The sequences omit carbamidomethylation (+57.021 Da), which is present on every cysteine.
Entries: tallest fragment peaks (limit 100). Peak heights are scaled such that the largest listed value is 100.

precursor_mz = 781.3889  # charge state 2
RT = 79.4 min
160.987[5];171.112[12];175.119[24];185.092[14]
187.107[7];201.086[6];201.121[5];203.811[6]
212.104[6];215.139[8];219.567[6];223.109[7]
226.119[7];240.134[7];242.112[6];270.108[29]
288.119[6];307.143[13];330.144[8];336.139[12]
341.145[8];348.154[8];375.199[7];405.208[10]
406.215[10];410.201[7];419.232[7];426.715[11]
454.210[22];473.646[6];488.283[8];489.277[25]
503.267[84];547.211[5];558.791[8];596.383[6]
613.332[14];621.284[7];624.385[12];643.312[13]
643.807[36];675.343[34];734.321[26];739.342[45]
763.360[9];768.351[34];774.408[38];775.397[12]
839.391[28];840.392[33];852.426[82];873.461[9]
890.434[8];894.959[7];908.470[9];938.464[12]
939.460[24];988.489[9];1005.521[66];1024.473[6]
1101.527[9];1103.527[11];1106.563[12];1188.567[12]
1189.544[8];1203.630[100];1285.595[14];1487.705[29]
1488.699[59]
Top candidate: EASAPTPPHWLAER (0.99)
Modifications: none
Calculated mass: 1560.7685 Da
Explained intensity: 28%
Organism: Mus musculus
Order not fixed by the main ion series: E1-A2, P5-T6, P8-W10, A12-E13
Matched peaks: {"175.119": "y1", "201.086": "b2", "270.108": "b3-H2O", "288.119": "b3", "341.145": "b4-H2O", "375.199": "y3", "488.283": "y4", "503.267": "y8++", "908.470": "y7", "1005.521": "y8", "1203.630": "y10"}

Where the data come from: The biological source of the sample is Mus musculus. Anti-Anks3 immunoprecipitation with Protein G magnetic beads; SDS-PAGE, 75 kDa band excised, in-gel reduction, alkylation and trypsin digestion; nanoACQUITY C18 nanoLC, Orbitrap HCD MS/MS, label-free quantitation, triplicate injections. Recorded for this sample: strain: Pkd1 flox/flox; Pax8rtTA; TetOCre; material: primary kidney cell culture; extract: anti-Anks3 immunoprecipitate, 75 kDa gel band. Peptides were produced with trypsin as the protease. Acquisition was done on Q Exactive Plus.